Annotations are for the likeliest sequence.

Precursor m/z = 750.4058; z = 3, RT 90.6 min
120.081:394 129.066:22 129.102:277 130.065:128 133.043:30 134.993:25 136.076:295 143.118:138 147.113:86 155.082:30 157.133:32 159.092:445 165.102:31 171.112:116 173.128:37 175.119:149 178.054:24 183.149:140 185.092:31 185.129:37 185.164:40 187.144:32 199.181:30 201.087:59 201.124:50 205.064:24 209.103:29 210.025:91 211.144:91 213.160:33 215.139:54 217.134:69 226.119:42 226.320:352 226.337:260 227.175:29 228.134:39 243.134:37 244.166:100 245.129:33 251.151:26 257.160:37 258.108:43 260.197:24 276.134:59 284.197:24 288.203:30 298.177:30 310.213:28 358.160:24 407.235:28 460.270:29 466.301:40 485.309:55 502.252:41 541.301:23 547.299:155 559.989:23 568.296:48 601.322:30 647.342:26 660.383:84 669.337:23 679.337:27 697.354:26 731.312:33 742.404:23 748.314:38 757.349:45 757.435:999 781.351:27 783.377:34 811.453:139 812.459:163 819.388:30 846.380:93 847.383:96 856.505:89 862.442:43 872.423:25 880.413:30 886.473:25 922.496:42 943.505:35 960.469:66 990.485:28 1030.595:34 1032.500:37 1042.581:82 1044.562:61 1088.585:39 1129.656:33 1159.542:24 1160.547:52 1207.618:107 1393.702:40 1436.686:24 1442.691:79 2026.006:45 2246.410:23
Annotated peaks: 175.119 (y1); 460.270 (y3); 547.299 (y4); 660.383 (y5); 757.435 (y6); 856.505 (y7); 1042.581 (y8); 171.112 (b2); 284.197 (b3); 943.505 (b9); 1044.562 (b10); 1207.618 (b11); 1393.702 (b12); 697.354 (b12++); 257.160 (y2-NH3); 811.453 (b8-NH3); 886.473 (b16-H2O++); 143.118 (a2); 298.177 (int(PIS)); 310.213 (int(VPI)); 136.076 (immonium Y); 159.092 (immonium W)
Sequences that fit:
1. AVIESLSKDTYWVPISWVR, probability 98%
Mods: none | Elemental formula: C106H161N25O29 | Calculated mass: 2248.1892 Da | Intensity explained: 41% | Bond coverage: 11 of 18 | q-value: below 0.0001 | Observed mass: 2248.196 Da

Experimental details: Origin (species): Rattus norvegicus. Conditions of this sample: strain: Brown Norway; material: visual cortex; treatment: orchiectomy. Proteins were subjected to digestion with trypsin. Note that the instrument was Orbitrap Exploris 480.